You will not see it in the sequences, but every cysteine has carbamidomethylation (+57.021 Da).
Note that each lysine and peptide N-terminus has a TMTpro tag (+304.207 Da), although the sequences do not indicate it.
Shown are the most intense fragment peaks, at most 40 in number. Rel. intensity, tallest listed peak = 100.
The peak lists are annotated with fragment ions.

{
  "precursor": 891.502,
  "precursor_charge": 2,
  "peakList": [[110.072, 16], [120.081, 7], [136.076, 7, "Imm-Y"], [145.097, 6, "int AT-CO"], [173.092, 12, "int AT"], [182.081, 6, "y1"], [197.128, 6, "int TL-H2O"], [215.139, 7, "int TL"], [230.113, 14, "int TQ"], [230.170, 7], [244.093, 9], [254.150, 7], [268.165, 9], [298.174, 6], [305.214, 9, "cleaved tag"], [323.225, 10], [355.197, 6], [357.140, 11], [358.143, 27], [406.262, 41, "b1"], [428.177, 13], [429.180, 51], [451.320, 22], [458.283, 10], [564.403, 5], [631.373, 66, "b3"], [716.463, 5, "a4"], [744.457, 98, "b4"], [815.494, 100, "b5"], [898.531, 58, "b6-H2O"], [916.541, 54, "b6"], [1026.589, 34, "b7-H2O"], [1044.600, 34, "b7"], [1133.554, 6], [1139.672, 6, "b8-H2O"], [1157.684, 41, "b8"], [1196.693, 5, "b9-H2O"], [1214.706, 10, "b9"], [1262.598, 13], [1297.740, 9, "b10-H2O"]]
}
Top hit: TPQLATQLGTLTAY
Confidence in the match: almost certain
Alternative assignments: n/a
Modifications: only the fixed ones; Monoisotopic mass: 1780.9896 Da; Share of listed intensity explained: 73%; Cleavages seen: 9 of 13; Protein match: Laminin subunit alpha-5-like (LOC103052526, A0A9F5J3R0); Taxon: Python bivittatus; Termini: one end was not made by the enzyme; Order not fixed by the main ion series: P2-Q3, T10-A13

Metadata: The sample was sourced from Python bivittatus. Conditions of this sample: material: heart ventricle tissue; mixed: pooled feeding timepoints (TMT multiplex). Protease: trypsin. Note that the instrument was Q Exactive HF-X. Note that fragments of known charge are reported as if singly charged.